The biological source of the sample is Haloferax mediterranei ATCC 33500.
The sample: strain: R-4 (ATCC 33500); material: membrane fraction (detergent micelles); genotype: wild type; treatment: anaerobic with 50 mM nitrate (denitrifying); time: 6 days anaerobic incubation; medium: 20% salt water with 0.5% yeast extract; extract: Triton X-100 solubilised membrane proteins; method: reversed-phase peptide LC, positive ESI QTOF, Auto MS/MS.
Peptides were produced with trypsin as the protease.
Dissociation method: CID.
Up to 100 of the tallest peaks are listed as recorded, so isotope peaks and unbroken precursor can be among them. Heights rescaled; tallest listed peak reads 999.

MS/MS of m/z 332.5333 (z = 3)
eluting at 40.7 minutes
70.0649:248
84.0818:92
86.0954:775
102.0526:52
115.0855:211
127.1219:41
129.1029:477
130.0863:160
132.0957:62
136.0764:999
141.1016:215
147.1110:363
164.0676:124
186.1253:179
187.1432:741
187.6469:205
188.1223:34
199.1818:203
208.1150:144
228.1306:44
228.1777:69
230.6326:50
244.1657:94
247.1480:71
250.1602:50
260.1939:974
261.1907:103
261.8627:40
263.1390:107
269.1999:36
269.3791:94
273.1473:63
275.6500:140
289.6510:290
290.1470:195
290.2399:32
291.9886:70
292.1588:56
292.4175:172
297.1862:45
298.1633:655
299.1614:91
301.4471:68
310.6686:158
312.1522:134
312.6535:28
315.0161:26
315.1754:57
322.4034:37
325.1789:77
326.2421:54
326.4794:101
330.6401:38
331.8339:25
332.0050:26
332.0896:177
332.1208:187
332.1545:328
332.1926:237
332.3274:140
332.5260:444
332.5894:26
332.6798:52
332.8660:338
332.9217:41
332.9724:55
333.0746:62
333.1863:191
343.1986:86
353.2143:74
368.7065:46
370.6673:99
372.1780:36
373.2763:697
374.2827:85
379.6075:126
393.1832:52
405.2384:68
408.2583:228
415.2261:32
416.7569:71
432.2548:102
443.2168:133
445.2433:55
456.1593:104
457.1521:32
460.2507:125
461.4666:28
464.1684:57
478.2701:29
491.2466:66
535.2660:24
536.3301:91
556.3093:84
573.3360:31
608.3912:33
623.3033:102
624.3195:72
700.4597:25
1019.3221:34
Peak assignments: y(1) +K at 147.1110 | y(2) +L at 260.1939 | y(3) +L at 373.2763 | y(3)++ at 187.1432 | y(4) +Y at 536.3301 | y(7)++ +KPA at 416.7569 | b(2) +YK at 292.1588 | b(4) +PA at 460.2507 | b(4)++ at 230.6326 | b(5) +Y at 623.3033 | b(6)++ +L at 368.7065 | y(1)-H2O at 129.1029 | y(1)-NH3 at 130.0863 | y(7)-NH3++ at 408.2583 | b(4)-NH3 at 443.2168 | a(4) at 432.2548 | int PAYL at 445.2433 | imm P at 70.0649 | imm L/I at 86.0954 | imm Y at 136.0764 | y(3)++ iso1 at 187.6469 | y(3) iso1 at 374.2827
ID: YKPAYLLK 95%
Molecular formula: C50H78N10O11; Calculated monoisotopic mass: 994.5852 Da; Precursor error: -7.1 ppm; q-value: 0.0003; Species: Haloferax mediterranei; Order not shown by the fragments: P3-A4